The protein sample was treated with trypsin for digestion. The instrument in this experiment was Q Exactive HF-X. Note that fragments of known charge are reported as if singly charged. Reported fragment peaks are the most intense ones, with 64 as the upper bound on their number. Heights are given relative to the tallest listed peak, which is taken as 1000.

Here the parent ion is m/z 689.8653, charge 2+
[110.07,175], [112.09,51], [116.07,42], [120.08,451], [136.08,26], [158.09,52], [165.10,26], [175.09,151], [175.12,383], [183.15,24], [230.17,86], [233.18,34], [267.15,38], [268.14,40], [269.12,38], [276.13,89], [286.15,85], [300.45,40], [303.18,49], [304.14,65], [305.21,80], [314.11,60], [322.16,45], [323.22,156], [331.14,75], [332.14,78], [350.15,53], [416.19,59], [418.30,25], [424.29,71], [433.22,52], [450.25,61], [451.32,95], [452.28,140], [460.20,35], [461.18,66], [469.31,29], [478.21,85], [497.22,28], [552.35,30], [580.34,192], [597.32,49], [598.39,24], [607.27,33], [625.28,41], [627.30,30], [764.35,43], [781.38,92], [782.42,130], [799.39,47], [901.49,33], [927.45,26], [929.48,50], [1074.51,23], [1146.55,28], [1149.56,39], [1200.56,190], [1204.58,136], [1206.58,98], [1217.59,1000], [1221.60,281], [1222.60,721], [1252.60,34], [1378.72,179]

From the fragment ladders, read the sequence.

For precursor m/z 689.8653 and charge 2+: neutral mass 1377.716 Da.

y fragments, read from the C-terminus, starting with one water and one proton (19.018):
y1 175.12: +156.10 = R
y2 303.18: +128.06 = Q
y3 450.25: +147.07 = F
y4 597.32: +147.07 = F
y? 799.39: +202.07 = a mass that would fit A + M, or C + V, or D + S
y? 927.45: +128.06 = Q
Spacing between the final y ion and MH+: 451.27 = F with the terminal +304.21

The b-ion series, read from the N-terminus, with a start of 1.007 (one proton):
b1 452.28: +451.27 = F with the terminal +304.21
b2 580.34: +128.06 = Q
b? 782.42: +202.08 = a mass that would fit A + M, or C + V, or T + T
b? 929.48: +147.06 = F
Remaining mass between the last b ion and MH+ - H2O: 431.23 = an open gap

These singly charged ions give only part of the sequence: [TMTpro]-FQ(202.08 Da)FFQR.

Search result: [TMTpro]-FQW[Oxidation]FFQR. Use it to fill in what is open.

W[Oxidation] accounts for the 202.08 gap (calc. 202.074).
Peptide mass: 1377.715 Da (calculated).

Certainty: 0.90
Fragment matches: imm(R-NH3) (112.09) | imm(F) (120.08) | y1-NH3 (158.09) | y1 (175.12) | y2-NH3 (286.15) | y2 (303.18) | tag ion (305.21) | a1 (424.29) | y3-NH3 (433.22) | y3 (450.25) | b1 (452.28) | internal QW[Oxidation]F (478.21) | internal W[Oxidation]FF (497.22) | a2 (552.35) | b2 (580.34) | y4 (597.32) | internal QW[Oxidation]FF (625.28) | b3 (782.42) | y5 (799.39) | a4 (901.49) | y6 (927.45) | b4 (929.48) | prec (1378.72)